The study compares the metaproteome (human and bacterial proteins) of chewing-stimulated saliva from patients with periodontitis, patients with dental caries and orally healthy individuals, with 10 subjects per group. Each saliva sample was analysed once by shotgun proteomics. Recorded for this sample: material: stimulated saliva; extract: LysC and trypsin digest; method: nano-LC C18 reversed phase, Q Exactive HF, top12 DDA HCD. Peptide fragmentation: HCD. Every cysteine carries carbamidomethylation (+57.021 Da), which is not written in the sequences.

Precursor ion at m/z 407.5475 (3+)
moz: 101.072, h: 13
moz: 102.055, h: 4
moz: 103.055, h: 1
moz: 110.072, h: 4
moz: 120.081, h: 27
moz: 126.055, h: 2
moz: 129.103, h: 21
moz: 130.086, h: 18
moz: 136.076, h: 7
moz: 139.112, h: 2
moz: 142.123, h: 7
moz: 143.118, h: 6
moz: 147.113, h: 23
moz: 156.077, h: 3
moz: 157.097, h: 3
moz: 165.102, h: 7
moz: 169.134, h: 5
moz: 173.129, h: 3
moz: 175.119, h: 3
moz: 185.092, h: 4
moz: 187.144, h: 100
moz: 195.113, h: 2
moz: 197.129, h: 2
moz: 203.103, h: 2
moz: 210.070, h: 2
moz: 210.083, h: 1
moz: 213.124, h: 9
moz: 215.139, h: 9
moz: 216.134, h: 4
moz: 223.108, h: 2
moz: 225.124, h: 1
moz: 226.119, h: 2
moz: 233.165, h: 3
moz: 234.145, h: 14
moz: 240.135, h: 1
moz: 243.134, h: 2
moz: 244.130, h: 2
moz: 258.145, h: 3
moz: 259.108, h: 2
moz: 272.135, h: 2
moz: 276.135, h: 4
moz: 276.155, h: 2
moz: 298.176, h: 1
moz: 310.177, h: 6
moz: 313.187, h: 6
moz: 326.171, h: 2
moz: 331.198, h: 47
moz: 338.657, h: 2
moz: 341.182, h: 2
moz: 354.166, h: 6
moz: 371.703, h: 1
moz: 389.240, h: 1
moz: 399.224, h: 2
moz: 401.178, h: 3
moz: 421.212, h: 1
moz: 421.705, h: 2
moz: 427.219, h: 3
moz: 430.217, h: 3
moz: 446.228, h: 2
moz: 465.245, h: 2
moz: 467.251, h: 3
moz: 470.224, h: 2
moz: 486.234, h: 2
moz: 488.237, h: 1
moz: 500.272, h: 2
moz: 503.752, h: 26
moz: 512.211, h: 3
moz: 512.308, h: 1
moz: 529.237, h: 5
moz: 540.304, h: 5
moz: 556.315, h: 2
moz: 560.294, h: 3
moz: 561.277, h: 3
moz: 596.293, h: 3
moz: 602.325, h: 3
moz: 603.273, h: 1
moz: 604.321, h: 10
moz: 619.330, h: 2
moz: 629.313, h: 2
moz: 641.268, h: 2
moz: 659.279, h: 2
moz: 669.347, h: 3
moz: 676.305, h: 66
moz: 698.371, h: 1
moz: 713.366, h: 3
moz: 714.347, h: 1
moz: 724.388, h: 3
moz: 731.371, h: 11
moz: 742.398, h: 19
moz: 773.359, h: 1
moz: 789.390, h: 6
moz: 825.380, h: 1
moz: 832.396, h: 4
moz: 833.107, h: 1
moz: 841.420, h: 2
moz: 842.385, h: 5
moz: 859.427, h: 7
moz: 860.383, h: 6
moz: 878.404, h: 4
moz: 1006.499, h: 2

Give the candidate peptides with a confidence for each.
TIFQERDPSK
Reliability: 0.99

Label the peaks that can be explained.
m/z 101.072: imm. Q
m/z 102.055: imm. E
m/z 120.081: imm. F
m/z 129.103: y1-H2O
m/z 130.086: y1-NH3
m/z 147.113: y1
m/z 157.097: y3-H2O 2+
m/z 185.092: internal PS
m/z 187.144: a2
m/z 197.129: b2-H2O
m/z 215.139: b2
m/z 216.134: y2-H2O
m/z 234.145: y2
m/z 272.135: internal RD
m/z 276.135: internal FQ
m/z 313.187: y3-H2O
m/z 331.198: y3
m/z 401.178: internal ERD
m/z 421.212: y7-H2O 2+
m/z 421.705: y7-NH3 2+
m/z 430.217: y7 2+
m/z 446.228: y4
m/z 503.752: y8 2+
m/z 529.237: internal QERD
m/z 560.294: y9 2+
m/z 561.277: internal FQER
m/z 602.325: y5
m/z 714.347: y6-NH3
m/z 731.371: y6
m/z 841.420: y7-H2O
m/z 859.427: y7
m/z 1006.499: y8

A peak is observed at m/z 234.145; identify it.
You are looking at y2 at m/z 234.145, which corresponds to the last 2 residues (SK), charge 1+.

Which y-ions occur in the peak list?
y1, y2, y3, y4, y5, y6, y7, y8 and y9.

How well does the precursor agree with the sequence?
With a calculated m/z of 407.5472, the error comes to +0.8 ppm.

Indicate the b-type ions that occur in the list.
b2.